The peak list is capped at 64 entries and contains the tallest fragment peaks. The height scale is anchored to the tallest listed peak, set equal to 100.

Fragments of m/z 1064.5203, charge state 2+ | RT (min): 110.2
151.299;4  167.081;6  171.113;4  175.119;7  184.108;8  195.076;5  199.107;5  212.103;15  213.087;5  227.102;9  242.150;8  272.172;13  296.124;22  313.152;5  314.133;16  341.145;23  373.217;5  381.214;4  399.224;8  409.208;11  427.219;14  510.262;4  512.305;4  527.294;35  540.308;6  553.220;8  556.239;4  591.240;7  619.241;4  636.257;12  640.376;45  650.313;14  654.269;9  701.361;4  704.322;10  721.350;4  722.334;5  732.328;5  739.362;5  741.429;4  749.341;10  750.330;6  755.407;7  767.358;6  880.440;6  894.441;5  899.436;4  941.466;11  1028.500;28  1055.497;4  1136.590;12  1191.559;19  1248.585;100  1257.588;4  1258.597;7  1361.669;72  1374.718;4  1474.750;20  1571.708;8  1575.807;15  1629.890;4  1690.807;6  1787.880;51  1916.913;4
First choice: (cam)-GPEPDTIIGYSGEDLPSAPR - 60%
What each peak is: int(IG) at 171.113, y1 at 175.119, a2 at 184.108, int(PE-CO) at 199.107, b2 at 212.103, int(PD) at 213.087, int(PE) at 227.102, y2 at 272.172, int(PDT-H2O) at 296.124, a3 at 313.152, int(PDT) at 314.133, b3 at 341.145, int(PDTI) at 427.219, y5-NH3 at 510.262, y5 at 527.294, b5 at 553.220, b6-H2O at 636.257, y6 at 640.376, b6 at 654.269, a7 at 739.362, b7-H2O at 749.341, y7 at 755.407, b7 at 767.358, b8 at 880.440, y17(2+) at 894.441, y9 at 941.466, y10 at 1028.500, prec-H2O(2+) at 1055.497, y11 at 1191.559, y12 at 1248.585, y13 at 1361.669, y14 at 1474.750, y15 at 1575.807, y17 at 1787.880, y18 at 1916.913

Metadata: The sample was taken from Mus musculus. The sample: genotype: wild type. The protein sample was treated with trypsin for digestion. Tandem mass spectra were obtained on Q Exactive Plus by means of HCD fragmentation.